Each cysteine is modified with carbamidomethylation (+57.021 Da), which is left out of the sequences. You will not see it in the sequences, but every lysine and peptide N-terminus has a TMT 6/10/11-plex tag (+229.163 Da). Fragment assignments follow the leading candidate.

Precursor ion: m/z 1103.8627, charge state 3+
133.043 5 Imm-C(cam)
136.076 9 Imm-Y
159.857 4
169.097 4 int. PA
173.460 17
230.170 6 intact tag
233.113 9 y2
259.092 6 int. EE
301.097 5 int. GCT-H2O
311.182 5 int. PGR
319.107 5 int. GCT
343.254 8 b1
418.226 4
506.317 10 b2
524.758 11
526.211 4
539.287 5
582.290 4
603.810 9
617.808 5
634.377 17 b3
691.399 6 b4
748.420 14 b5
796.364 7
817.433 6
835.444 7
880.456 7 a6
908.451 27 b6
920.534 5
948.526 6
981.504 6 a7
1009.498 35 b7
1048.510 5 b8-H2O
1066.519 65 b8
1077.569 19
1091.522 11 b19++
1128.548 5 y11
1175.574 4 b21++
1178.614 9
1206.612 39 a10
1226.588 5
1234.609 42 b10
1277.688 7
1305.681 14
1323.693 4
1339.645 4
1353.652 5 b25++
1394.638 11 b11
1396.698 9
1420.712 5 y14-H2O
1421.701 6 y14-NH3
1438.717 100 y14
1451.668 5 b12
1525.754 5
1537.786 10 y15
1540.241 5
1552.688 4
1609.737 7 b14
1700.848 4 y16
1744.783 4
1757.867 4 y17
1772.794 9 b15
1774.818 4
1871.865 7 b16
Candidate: LYQGGCTGPACGTGYVPGRPATGPTIEEVD, probability 0.99
Modifications: only the fixed ones
Chemical formula: C139[13C]4H222N37[15N]O48S2
Precursor error: +0.5 ppm
Intensity explained: 74%
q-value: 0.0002
From protein: Heat shock 70 kDa protein 1-like (HSPA1L, P34931)
Precursor neutral mass: 3308.566 Da
Residues the ladder does not order: P9-A10, P17-R19, P20-A21, T22-T25, I26-E28, V29-D30

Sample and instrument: Species sampled: Homo sapiens. Recorded for this sample: material: sperm from semen; clinical group: normal. The proteins underwent trypsin digestion. These are HCD spectra acquired on Orbitrap Fusion.